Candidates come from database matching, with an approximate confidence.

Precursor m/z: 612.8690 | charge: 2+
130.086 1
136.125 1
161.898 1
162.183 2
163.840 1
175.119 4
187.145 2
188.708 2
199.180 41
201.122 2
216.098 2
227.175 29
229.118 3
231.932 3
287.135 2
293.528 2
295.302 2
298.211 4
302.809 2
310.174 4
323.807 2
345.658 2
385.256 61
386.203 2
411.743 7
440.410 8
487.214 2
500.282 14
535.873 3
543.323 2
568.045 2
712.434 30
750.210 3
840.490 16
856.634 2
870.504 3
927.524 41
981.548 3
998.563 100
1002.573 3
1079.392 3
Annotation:
m/z 175.119: y1 +R
m/z 385.256: y3 +PL
m/z 500.282: y4 +D
m/z 712.434: y6 +VL
m/z 927.524: y8 +SQ
m/z 998.563: y9 +A
m/z 227.175: b2 +LL
m/z 298.211: b3 +A
m/z 411.743: y7-H2O^2
m/z 199.180: a2
m/z 201.122: internal-LD-CO
m/z 216.098: internal-SQ
m/z 229.118: internal-LD
m/z 287.135: internal-ASQ
m/z 386.203: internal-ASQV
Best match: LLASQVLDPLR (confidence 99%)
Modifications: none; Formula: C55H97N15O16; Monoisotopic mass: 1223.7238 Da; Error: -0.3 ppm; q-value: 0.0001; Protein's organism: Arabidopsis thaliana; Precursor neutral mass: 1223.723 Da

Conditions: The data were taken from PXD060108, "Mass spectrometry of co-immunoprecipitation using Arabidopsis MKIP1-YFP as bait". Organism: Arabidopsis thaliana. Sample details: strain: Col-0; extract: anti-YFP co-immunoprecipitate. Digestion: trypsin. Instrument of acquisition: Q Exactive. Note that fragments of known charge are reported as if singly charged.